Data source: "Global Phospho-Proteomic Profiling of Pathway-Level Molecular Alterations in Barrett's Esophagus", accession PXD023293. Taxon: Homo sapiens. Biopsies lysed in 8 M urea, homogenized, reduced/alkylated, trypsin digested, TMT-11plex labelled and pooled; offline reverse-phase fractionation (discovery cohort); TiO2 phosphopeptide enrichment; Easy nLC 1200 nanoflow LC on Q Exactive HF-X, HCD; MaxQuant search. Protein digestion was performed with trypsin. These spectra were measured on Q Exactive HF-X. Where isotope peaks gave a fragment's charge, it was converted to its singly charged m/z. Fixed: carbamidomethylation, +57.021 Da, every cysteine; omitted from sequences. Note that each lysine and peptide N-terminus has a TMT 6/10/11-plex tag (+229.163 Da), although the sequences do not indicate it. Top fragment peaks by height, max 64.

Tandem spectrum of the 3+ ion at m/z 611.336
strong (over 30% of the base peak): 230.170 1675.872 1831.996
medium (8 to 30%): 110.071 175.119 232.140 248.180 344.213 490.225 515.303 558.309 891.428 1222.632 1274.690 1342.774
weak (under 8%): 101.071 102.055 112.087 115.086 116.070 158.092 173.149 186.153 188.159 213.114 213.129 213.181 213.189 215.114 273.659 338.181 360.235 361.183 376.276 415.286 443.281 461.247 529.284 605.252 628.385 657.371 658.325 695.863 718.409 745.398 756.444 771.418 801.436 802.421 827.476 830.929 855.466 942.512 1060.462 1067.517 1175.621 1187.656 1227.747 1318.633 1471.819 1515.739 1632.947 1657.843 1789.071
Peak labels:
175.119	y1
232.140	y2
361.183	y3
490.225	y4
605.252	y5
1175.621	y8
1274.690	y9
344.213	b1
443.281	b2
558.309	b3
657.371	b4
771.418	b5
1227.747	b7
1342.774	b8
1471.819	b9
158.092	y1-17
215.114	y2-17
415.286	a2
1831.996	precursor
102.055	imm(E)
112.087	imm(R-17)
230.170	whole tag
Sequences that fit:
1. NVDVNVKDEEGR	high, 99%
Mods: only the fixed ones
Elemental formula: C71[13C]8H132N20[15N]2O27
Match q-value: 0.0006
From protein: Acyl-CoA-binding domain-containing protein 6 (ACBD6, Q9BR61)
Location: 182-193
Protein's organism: Homo sapiens
Precursor neutral mass: 1830.986 Da